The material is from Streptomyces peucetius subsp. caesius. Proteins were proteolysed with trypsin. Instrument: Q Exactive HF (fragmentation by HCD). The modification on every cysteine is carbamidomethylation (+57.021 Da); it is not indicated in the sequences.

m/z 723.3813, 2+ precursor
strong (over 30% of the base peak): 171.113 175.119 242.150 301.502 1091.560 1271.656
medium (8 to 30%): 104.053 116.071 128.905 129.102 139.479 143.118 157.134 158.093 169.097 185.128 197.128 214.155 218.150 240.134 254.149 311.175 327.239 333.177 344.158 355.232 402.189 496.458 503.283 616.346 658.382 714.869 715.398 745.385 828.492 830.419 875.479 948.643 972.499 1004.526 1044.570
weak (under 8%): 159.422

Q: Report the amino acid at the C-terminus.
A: Residue: arginine (R).

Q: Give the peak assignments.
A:
* 175.119 = y1 +R
* 616.346 = y6
* 715.398 = y7 +V
* 828.492 = y8 +L
* 1044.570 = y10 +SE
* 402.189 = b3 +MNR
* 830.419 = b7
* 972.499 = b9 +AA
* 1271.656 = b12 +LAD
* 158.093 = y1-NH3
* 344.158 = y3-NH3
* 714.869 = precursor-NH3++
* 104.053 = Imm-M

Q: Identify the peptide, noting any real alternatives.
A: MNRSELVAALADR - near certain
Probably co-isolated: IGAISESATLAVDAK/2 at m/z 723.40, with b2 171.113, y2 218.150, b3 242.150, y3 333.177, b4 355.232, y5 503.283, y9 875.479, y10 1004.526, y11 1091.560